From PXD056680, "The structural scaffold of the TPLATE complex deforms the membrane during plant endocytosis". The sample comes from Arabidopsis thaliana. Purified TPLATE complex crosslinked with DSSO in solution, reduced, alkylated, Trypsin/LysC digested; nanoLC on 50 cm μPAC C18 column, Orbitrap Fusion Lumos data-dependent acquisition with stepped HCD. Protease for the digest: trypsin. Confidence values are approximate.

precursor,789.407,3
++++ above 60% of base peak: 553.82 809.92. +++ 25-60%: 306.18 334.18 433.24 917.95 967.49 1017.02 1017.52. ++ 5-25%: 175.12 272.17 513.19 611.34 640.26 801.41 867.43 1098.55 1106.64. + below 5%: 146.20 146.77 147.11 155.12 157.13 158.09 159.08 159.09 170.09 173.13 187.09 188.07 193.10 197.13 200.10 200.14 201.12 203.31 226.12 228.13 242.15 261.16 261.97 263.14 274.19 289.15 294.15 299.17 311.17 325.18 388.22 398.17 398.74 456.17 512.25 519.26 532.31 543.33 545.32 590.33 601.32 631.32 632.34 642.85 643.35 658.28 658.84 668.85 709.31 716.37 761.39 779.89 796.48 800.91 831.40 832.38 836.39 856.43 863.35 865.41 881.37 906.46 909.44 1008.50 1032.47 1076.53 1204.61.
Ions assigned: 175.12: y1 +R | 543.33: y5 | 796.48: y7 +PR | 398.74: y7^2 | 1106.64: y10 +PVN | 553.82: y10^2 | 611.34: y11^2 +D | 668.85: y12^2 +D | 761.39: y14^2 +AN | 809.92: y15^2 +P | 867.43: y16^2 +D | 917.95: y17^2 +T | 967.49: y18^2 +V | 1017.02: y19^2 +V | 1098.55: y20^2 +Y | 334.18: b2 +[Carbamidomethyl]-IY | 433.24: b3 +V | 532.31: b4 +V | 158.09: y1-17 | 800.91: y15-18^2 | 801.41: y15-17^2 | 909.44: y17-17^2 | 1008.50: y19-17^2 | 306.18: a2 | 159.08: int(GT) | 173.13: int(VT-28) | 197.13: int(PV) | 201.12: int(VT) | 263.14: int(YV) | 311.17: int(PVN) | 398.17: int(DPAN) | 513.19: int(PANDD) | 1017.52: y19^2+i
Sequence: [Carbamidomethyl]-IYVVTDPANDDPVNPRPGTLR (fairly high)
PTMs: carbamidomethylation on the N-terminus
Formula: C103H164N30O34
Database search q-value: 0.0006
Precursor neutral mass: 2365.199 Da